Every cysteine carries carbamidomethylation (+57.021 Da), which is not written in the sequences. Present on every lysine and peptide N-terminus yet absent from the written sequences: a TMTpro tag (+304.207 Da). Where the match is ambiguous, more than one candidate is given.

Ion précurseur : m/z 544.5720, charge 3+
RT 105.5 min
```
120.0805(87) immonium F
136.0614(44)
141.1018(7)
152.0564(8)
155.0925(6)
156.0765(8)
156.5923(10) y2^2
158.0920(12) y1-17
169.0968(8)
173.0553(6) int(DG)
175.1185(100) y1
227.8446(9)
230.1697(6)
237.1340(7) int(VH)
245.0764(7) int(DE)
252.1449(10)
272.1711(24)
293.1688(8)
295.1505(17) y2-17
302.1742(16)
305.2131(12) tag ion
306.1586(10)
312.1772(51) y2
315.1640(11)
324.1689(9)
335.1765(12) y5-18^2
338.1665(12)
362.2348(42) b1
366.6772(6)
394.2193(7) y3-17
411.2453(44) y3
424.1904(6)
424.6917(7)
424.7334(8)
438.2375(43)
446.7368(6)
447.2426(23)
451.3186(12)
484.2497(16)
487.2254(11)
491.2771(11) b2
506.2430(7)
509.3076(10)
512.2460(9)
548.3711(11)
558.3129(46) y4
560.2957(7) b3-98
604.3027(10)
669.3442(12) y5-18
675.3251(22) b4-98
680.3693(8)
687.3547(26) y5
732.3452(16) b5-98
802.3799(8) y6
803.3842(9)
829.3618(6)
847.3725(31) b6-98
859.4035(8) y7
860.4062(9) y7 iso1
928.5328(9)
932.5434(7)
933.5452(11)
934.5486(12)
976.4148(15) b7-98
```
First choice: GES[Phospho]DGDEFVHR (99%)
Mods: phosphorylation on S3 | Formula: C59[13C]7H100N17[15N]2O27P | Calculated monoisotopic mass: 1630.6949 Da | Share of listed intensity explained: 59% | Protein's organism: Homo sapiens | Precursor neutral mass: 1630.694 Da | Residues the ladder does not order: S3-D4

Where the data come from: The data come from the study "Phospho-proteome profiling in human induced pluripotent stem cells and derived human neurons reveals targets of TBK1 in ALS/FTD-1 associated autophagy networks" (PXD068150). Organism(s): Homo sapiens. Sample details: method: TMTpro 18-plex, Orbitrap HCD MS2. Proteins were digested with trypsin. Fragmentation technique: HCD.